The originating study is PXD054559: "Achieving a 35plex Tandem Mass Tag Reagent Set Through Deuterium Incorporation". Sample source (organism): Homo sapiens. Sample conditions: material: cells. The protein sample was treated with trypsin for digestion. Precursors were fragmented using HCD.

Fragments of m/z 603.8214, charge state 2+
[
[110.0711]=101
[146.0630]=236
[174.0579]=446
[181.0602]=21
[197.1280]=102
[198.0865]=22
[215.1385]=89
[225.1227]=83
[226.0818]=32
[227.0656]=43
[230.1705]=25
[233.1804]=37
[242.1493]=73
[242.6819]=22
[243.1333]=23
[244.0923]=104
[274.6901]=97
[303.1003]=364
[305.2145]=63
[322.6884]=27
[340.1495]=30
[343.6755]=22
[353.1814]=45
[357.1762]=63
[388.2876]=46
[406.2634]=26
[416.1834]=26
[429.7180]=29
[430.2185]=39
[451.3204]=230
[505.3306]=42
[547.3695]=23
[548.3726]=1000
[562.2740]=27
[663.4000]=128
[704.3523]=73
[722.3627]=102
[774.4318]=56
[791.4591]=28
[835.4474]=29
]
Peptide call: (ac)-MELQDPK(tmtpro)
Conf.: firm, 99%
Lower-ranked matches: n/a
PTMs: acetylation on the N-terminus and a TMTpro tag on K7
Calculated monoisotopic mass: 1205.6287 Da
Precursor error: -0.3 ppm
Matched intensity: 74%
Backbone bonds with an ion: 6 of 6
Protein: Sodium-coupled neutral amino acid transporter 5 (SLC38A5, Q8WUX1)
Location: 1-7
Species: Homo sapiens
Measured neutral mass: 1205.628 Da
Stretches of unproven order: none
Fragment ions: a(1) at 146.06, b(1) at 174.06, int. EL-CO at 215.14, int. EL-H2O at 225.12, int. LQ at 242.15, int. EL at 243.13, int. QD at 244.09, b(2) at 303.10, cleaved tag at 305.21, int. LQD at 357.18, b(3) at 416.18, y(1) at 451.32, y(2) at 548.37, y(3) at 663.40, y(4)-NH3 at 774.43, y(4) at 791.46